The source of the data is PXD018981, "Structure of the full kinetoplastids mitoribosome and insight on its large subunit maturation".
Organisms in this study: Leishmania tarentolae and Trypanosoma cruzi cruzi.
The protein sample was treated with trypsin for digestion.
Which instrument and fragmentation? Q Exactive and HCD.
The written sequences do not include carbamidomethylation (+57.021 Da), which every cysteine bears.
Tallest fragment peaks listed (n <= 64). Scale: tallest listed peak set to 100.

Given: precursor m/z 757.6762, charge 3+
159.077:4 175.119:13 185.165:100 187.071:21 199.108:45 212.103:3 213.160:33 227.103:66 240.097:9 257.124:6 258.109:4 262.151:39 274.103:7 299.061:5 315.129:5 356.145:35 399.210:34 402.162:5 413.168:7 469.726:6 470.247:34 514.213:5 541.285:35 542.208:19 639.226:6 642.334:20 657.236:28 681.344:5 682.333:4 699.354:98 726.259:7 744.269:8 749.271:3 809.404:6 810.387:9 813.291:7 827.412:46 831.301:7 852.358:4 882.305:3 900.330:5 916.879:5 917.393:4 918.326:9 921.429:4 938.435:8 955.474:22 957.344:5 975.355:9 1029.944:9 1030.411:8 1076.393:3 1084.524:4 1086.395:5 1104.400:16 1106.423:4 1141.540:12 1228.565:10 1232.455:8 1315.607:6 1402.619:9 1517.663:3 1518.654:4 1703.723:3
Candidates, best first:
1) VLPEEGEDSSSGEQQGTAAHSR (99%)
Modifications: none
Intensity explained: 86%
Backbone bonds with an ion: 18 of 21
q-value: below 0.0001
Precursor neutral mass: 2270.007 Da
Order taken from the database: V1-L2, P3-E4, G6-E7
Ion assignments:
y1	175.119
y2	262.151
y3	399.210
y4	470.247
y5	541.285
y6	642.334
y7	699.354
y8	827.412
y9	955.474
y10	1084.524
y11	1141.540
y12	1228.565
y13	1315.607
y14	1402.619
y15	1517.663
y17	1703.723
y17++	852.358
y18++	916.879
y20++	1029.944
b2	213.160
y7-H2O	681.344
y7-NH3	682.333
y8-H2O	809.404
y8-NH3	810.387
y9-NH3	938.435
y9-NH3++	469.726
a2	185.165
int(GT)	159.077
int(EG)	187.071
int(PE-CO)	199.108
int(PE)	227.103
int(EQ-H2O)	240.097
int(QQ)	257.124
int(EQ)	258.109
int(SGE)	274.103
int(GEQ)	315.129
int(PEE)	356.145
int(SGEQ)	402.162
int(PEEG)	413.168
int(PEEGE)	542.208
int(PEEGED)	657.236
y15 isotope	1518.654